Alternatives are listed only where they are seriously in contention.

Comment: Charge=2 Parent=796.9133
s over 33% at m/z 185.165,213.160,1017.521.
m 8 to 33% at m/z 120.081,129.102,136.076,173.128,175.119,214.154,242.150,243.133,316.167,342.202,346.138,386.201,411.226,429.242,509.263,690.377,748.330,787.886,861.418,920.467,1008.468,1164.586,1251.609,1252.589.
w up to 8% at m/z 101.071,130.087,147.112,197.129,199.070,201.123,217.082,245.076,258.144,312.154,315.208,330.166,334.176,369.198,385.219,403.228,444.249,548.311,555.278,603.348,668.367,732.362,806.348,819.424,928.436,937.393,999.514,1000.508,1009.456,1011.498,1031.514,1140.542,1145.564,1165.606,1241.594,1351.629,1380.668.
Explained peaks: 147.11 is y1; 403.23 is y3; 603.35 is y5; 690.38 is y6; 819.42 is y7; 920.47 is y8; 1017.52 is y9; 509.26 is y9^2; 1164.59 is y10; 1251.61 is y11; 1380.67 is y12; 213.16 is b2; 342.20 is b3; 129.10 is y1-H2O; 130.09 is y1-NH3; 258.14 is y2-NH3; 385.22 is y3-H2O; 386.20 is y3-NH3; 999.51 is y9-H2O; 411.23 is b4-H2O; 185.17 is a2; 173.13 is int SI-CO; 199.07 is int ES-H2O; 201.12 is int SI; 214.15 is int IQ-CO; 217.08 is int ES; 242.15 is int IQ; 243.13 is int LE; 312.15 is int LES-H2O; 330.17 is int LES; 101.07 is imm(Q); 120.08 is imm(F)
Top hit: VLESFPTESSIQQK (very high)
PTMs: none
Formula: C70H113N17O25
Precursor error: +1.7 ppm
Share of listed intensity explained: 65%
Species: Homo sapiens
Observed mass: 1591.812 Da

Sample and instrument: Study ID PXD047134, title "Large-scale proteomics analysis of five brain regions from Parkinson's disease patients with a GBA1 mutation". Species sampled: Homo sapiens. Conditions of this sample: material: brain tissue; clinical group: idiopathic Parkinson's disease. Enzyme used for proteolysis: trypsin. Instrument: Q Exactive HF; fragmentation: HCD.